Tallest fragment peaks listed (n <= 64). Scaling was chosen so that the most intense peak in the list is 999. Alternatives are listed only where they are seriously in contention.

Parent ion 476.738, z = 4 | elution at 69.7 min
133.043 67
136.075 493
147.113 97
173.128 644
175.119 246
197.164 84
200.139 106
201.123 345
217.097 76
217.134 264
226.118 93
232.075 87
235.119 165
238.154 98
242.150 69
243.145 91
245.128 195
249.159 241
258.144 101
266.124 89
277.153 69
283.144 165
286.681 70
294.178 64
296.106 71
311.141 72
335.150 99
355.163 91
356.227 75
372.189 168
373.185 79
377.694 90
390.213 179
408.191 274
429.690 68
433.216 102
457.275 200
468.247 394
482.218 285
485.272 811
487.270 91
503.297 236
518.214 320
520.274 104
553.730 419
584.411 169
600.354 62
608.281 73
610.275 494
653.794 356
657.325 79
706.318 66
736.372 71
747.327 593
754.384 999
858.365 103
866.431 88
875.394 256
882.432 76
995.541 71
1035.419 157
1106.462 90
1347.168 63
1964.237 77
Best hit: KENLLSLAC[Carbamidomethyl]QHQFC[Carbamidomethyl]R (confidence 0.99)
Modifications: carbamidomethylation on C9 and carbamidomethylation on C14
Formula: C80H130N26O24S2
Explained intensity: 53%
Stretches of unproven order: K1-E2, S6-L7
Interpreted peaks: {"175.119": "y1", "335.150": "y2", "482.218": "y3", "610.275": "y4", "747.327": "y5", "875.394": "y6", "1035.419": "y7", "518.214": "y7^2+", "1106.462": "y8", "553.730": "y8^2+", "653.794": "y10^2+", "258.144": "b2", "372.189": "b3", "485.272": "b4", "858.365": "y6-17", "429.690": "y6-17^2+", "355.163": "b3-17", "468.247": "b4-17", "457.275": "a4", "173.128": "internal LS-28", "201.123": "internal LS", "232.075": "internal AC[Carbamidomethyl]", "266.124": "internal QH", "133.043": "Imm-C(cam)"}
Looks chimeric with: FNKIPFYLQPHASSGAK (4+, m/z 477.01): y1 147.113, b3 390.213, b4 503.297, y6 520.274, b5 600.354, y8 754.384

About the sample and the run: The sample derives from Homo sapiens. Conditions of this sample: material: cultured cells; fraction: HILIC fraction 12. The enzyme used for digestion was trypsin. These are HCD spectra.